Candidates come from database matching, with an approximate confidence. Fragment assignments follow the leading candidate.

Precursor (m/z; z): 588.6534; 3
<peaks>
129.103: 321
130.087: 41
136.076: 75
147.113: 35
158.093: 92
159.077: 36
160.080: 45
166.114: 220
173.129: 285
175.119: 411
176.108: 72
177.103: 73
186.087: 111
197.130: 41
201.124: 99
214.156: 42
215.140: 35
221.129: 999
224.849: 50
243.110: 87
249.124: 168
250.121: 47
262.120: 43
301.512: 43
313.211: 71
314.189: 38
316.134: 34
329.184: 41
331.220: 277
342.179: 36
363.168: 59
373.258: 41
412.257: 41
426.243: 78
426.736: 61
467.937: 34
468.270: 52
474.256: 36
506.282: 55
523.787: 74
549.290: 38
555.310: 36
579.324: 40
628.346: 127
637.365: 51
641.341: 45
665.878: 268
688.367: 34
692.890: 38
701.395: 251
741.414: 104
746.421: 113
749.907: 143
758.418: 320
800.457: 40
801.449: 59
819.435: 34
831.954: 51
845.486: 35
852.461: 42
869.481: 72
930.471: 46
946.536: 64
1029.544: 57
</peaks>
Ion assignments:
  221.129 a2
  175.119 y1
  758.418 y14²⁺
  173.129 internal-TV-CO
  331.220 y2
  665.878 y12²⁺
  701.395 y13²⁺
  166.114 y2²⁺
  249.124 b2
  749.907 y14-NH3²⁺
  186.087 internal-NA
  201.124 internal-TV
  158.093 y1-NH3
  243.110 internal-NAG
  523.787 y9²⁺
  313.211 y2-H2O
  363.168 b3
  1029.544 b10-H2O
  468.270 y13³⁺ iso1
  637.365 y11²⁺
  831.954 y15²⁺
  930.471 y8-NH3
  262.120 internal-FN
  579.324 y10-NH3²⁺
  692.890 y13-NH3²⁺
  342.179 internal-NAGV
  474.256 y8²⁺
  467.937 y13³⁺
Sequence: TFNAGVKVETATVDRR
ID confidence: 0.99
Other possibilities: -
PTMs: none | Molecular formula: C75H126N24O25 | Explained intensity: 67% | Backbone bonds with an ion: 9 of 15 | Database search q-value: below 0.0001 | Source protein: Elongation factor P (efp, A0ABY6I264) | Organism: Streptomyces peucetius

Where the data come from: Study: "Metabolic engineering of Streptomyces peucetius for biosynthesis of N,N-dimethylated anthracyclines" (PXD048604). The material is from Streptomyces peucetius subsp. caesius. Protease used: trypsin. Fragmentation: HCD; instrument: Q Exactive HF.